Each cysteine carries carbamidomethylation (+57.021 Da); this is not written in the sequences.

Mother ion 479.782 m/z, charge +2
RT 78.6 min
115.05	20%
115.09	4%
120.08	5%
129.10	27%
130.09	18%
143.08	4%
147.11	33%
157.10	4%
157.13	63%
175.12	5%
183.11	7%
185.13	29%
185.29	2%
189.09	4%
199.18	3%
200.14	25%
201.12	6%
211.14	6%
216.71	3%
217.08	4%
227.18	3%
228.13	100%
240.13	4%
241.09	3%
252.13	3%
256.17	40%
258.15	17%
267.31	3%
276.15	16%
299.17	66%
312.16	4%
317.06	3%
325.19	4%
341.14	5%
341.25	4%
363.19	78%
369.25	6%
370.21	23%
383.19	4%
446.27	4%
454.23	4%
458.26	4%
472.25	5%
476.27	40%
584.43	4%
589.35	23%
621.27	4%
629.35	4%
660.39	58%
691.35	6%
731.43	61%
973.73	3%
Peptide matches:
1) (carb)-AIAALISEK [0.90]
PTMs: carbamylation on the N-terminus
Theoretical neutral mass: 957.5495 Da
Backbone bonds with an ion: 8 of 8
From protein: DnaJ homolog subfamily C member 10 (DNAJC10, Q8IXB1)
Stretches of unproven order: none
Annotated peaks:
115.05 b1
115.09 internal AA-CO
129.10 y1-H2O
130.09 y1-NH3
143.08 internal AA
147.11 y1
157.13 internal IA-CO
183.11 internal IS-H2O
185.13 internal IA
189.09 internal SE-CO
199.18 internal LI-CO
200.14 a2
201.12 internal IS
217.08 internal SE
227.18 internal LI
228.13 b2
256.17 internal IAA
258.15 y2-H2O
276.15 y2
299.17 b3
363.19 y3
369.25 internal IAAL
370.21 b4
458.26 y4-H2O
476.27 y4
589.35 y5
660.39 y6
731.43 y7

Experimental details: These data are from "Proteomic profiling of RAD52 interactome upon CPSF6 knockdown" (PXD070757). Source organism: Homo sapiens. Proteins were proteolysed with trypsin. Fragmentation was carried out by HCD, with Q Exactive as the instrument.